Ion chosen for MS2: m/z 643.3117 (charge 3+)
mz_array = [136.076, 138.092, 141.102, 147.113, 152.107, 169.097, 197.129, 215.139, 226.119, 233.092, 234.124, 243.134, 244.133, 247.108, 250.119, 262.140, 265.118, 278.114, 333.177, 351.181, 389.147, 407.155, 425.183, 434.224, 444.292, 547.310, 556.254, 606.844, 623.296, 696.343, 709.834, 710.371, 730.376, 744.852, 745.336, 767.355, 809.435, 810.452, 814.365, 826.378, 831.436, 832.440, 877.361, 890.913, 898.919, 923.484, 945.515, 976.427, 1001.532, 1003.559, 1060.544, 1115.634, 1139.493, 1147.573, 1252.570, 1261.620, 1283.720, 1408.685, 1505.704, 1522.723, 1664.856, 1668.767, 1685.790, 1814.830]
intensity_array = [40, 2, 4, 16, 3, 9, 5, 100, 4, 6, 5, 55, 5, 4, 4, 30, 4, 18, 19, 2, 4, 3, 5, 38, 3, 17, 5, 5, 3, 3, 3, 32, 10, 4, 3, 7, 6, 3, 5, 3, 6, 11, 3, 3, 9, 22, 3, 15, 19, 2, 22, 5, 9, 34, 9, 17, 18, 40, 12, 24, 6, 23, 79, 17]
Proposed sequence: unassigned

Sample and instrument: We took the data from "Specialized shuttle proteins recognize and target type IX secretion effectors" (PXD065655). Taxon: Flavobacterium johnsoniae. Recorded for this sample: strain: CJ1827 (streptomycin-resistant derivative of ATCC 17061); material: cell lysate; medium: Casitone Yeast Extract (CYE); extract: anti-GFP co-immunoprecipitation after DSSO cross-linking. Digest: trypsin. Mass spectrometer used: Q Exactive Plus. Processing: isotope clusters collapsed and converted to charge 1; other peaks left as measured.